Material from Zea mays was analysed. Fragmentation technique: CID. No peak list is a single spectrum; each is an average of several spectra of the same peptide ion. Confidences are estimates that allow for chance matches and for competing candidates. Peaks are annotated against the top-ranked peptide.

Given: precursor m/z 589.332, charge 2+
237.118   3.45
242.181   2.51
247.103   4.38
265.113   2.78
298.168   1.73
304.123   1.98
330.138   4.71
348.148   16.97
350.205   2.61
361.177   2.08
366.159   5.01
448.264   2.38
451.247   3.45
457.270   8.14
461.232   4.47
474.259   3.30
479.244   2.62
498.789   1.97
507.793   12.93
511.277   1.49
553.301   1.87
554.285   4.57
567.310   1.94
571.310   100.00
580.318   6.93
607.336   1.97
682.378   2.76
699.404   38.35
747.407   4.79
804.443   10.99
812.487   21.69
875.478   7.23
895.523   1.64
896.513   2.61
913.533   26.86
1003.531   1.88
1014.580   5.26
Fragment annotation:
y5 571.310
y6 699.404
y8 913.533
y7 812.487
b3-H2O 348.148
y9^2 507.793
y8^2 457.270
p-H2O^2 580.318
y9 1014.580
b3 366.159
y5-NH3 554.285
b4-H2O 461.232
b2-H2O 247.103
a4 451.247
a2 237.118
y4 474.259
b2 265.113
y6-NH3 682.378
b4 479.244
y6^2 350.205
y8-NH3 896.513
internal LK 242.181
y8-H2O^2 448.264
y3 361.177
y9-H2O^2 498.789
b5 607.336
b9 1003.531
y5-H2O 553.301
y8-H2O 895.523
ID: YTTLKPLADR - 99%
Monoisotopic mass: 1176.6503 Da | Intensity explained: 89% | Bond coverage: 8 of 9 | Order not fixed by the main ion series: A8-D9